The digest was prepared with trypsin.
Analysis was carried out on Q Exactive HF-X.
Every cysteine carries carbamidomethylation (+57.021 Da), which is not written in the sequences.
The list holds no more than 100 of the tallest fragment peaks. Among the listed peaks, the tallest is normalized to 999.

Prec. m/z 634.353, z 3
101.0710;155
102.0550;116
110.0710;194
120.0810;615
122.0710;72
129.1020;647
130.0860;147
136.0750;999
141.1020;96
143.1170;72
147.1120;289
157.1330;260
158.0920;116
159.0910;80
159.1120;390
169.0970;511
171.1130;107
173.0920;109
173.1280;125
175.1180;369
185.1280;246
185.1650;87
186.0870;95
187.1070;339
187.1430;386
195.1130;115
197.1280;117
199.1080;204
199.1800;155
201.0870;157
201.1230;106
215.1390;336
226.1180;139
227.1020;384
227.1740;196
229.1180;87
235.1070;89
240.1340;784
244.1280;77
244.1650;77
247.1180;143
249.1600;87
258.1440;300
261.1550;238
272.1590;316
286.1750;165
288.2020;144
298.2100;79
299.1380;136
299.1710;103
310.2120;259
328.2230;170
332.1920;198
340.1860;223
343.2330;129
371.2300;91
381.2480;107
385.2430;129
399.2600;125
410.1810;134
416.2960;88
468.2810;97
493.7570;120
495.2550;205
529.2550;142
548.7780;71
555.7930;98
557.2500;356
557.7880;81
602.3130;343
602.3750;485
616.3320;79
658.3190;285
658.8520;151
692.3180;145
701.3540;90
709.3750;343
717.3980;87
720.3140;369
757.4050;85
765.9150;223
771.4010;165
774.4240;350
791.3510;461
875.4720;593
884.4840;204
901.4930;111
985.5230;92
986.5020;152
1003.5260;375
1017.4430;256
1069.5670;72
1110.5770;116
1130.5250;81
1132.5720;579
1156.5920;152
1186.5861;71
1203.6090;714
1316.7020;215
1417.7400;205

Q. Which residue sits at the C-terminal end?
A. Arginine, R.

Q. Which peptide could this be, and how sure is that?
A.
1) VSALLTLAEQTGDWKLR (99%)

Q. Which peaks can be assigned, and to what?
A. 175.1180 (y1), 288.2020 (y2), 416.2960 (y3), 602.3750 (y4), 717.3980 (y5), 774.4240 (y6), 875.4720 (y7), 1003.5260 (y8), 1132.5720 (y9), 1203.6090 (y10), 602.3130 (y10(2+)), 1316.7020 (y11), 658.8520 (y11(2+)), 1417.7400 (y12), 709.3750 (y12(2+)), 765.9150 (y13(2+)), 901.4930 (y16(2+)), 187.1070 (b2), 258.1440 (b3), 371.2300 (b4), 158.0920 (y1-NH3), 757.4050 (y6-NH3), 985.5230 (y8-H2O), 986.5020 (y8-NH3), 493.7570 (y8-NH3(2+)), 557.7880 (y9-H2O(2+)), 1186.5861 (y10-NH3), 169.0970 (b2-H2O), 240.1340 (b3-H2O), 159.1120 (a2), 343.2330 (a4), 272.1590 (internal SAL), 286.1750 (internal TLA), 298.2100 (internal ALL), 310.2120 (internal LLT-H2O), 328.2230 (internal LLT), 385.2430 (internal SALL), 399.2600 (internal ALLT), 101.0710 (imm. Q), 102.0550 (imm. E), 159.0910 (imm. W)

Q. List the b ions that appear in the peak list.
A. b2, b3 and b4.

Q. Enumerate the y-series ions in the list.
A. y1, y2, y3, y4, y5, y6, y7, y8, y9, y10, y11, y12, y13 and y16.

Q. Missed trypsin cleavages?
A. Yes: after K15 (1 in all).

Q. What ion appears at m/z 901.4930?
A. The signal at m/z 901.4930 corresponds to y16(2+), namely the last 16 residues (SALLTLAEQTGDWKLR), charge 2+.